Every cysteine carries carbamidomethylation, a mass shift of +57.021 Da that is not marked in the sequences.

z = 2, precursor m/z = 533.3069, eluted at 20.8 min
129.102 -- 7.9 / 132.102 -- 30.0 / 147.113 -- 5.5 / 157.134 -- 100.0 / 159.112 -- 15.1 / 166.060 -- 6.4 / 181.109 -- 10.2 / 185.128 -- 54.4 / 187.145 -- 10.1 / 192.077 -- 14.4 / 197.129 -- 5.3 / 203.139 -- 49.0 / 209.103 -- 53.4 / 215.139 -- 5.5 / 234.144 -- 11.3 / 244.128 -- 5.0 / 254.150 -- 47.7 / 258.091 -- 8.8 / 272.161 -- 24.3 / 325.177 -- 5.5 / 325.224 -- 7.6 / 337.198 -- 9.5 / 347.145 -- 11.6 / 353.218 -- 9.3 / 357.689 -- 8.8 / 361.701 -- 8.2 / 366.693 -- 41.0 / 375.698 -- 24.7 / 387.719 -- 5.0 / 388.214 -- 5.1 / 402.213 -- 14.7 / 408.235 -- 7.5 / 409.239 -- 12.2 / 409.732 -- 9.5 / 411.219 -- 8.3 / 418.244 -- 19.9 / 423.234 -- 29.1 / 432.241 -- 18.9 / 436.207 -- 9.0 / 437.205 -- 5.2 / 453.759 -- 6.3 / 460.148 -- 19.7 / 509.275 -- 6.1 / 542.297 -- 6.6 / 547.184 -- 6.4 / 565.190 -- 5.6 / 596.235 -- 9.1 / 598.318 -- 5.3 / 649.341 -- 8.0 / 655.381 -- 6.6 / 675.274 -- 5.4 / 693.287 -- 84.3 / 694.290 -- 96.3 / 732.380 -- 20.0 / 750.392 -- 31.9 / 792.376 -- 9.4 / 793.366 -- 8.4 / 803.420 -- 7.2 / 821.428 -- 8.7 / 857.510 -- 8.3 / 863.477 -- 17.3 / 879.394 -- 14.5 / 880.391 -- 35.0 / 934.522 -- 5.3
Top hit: AHKPGSATIAL, 99%
PTMs: none
Elemental formula: C47H80N14O14
Theoretical neutral mass: 1064.5978 Da
Precursor mass error: +1.3 ppm
Matched intensity: 35%
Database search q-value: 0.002
Source protein: SsrA-binding protein (smpB, P0A834)
Location: 6-16
Observed mass: 1064.599 Da
Fragment annotation:
129.102 -- 7.9 = ? / 132.102 -- 30.0 = y1+ / 147.113 -- 5.5 = ? / 157.134 -- 100.0 = ? / 159.112 -- 15.1 = ? / 166.060 -- 6.4 = ? / 181.109 -- 10.2 = a2+ / 185.128 -- 54.4 = y2-H2O+ / 187.145 -- 10.1 = ? / 192.077 -- 14.4 = ? / 197.129 -- 5.3 = ? / 203.139 -- 49.0 = y2+ / 209.103 -- 53.4 = b2+ / 215.139 -- 5.5 = ? / 234.144 -- 11.3 = ? / 244.128 -- 5.0 = ? / 254.150 -- 47.7 = ? / 258.091 -- 8.8 = ? / 272.161 -- 24.3 = ? / 325.177 -- 5.5 = b7++ / 325.224 -- 7.6 = ? / 337.198 -- 9.5 = b3+ / 347.145 -- 11.6 = ? / 353.218 -- 9.3 = ? / 357.689 -- 8.8 = ? / 361.701 -- 8.2 = ? / 366.693 -- 41.0 = b8-H2O++ / 375.698 -- 24.7 = b8++ / 387.719 -- 5.0 = ? / 388.214 -- 5.1 = ? / 402.213 -- 14.7 = ? / 408.235 -- 7.5 = ? / 409.239 -- 12.2 = ? / 409.732 -- 9.5 = ? / 411.219 -- 8.3 = ? / 418.244 -- 19.9 = ? / 423.234 -- 29.1 = b9-H2O++ / 432.241 -- 18.9 = b9++ / 436.207 -- 9.0 = ? / 437.205 -- 5.2 = ? / 453.759 -- 6.3 = ? / 460.148 -- 19.7 = ? / 509.275 -- 6.1 = ? / 542.297 -- 6.6 = ? / 547.184 -- 6.4 = ? / 565.190 -- 5.6 = ? / 596.235 -- 9.1 = ? / 598.318 -- 5.3 = ? / 649.341 -- 8.0 = b7+ / 655.381 -- 6.6 = ? / 675.274 -- 5.4 = ? / 693.287 -- 84.3 = ? / 694.290 -- 96.3 = ? / 732.380 -- 20.0 = b8-H2O+ / 750.392 -- 31.9 = b8+ / 792.376 -- 9.4 = ? / 793.366 -- 8.4 = ? / 803.420 -- 7.2 = ? / 821.428 -- 8.7 = ? / 857.510 -- 8.3 = y9+ / 863.477 -- 17.3 = b9+ / 879.394 -- 14.5 = ? / 880.391 -- 35.0 = ? / 934.522 -- 5.3 = ?

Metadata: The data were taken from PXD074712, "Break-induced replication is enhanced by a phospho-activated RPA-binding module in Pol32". Organisms in this study: Escherichia coli and Saccharomyces cerevisiae. Experimental condition: material: recombinant Trx-Pol32 RBM (aa 248-264) fusion protein expressed in E. coli; treatment: in vitro kinase reaction with TAP-tagged Cka2. The protein sample was treated with trypsin for digestion. Instrument used: Orbitrap Exploris 480. Fragmentation used: HCD.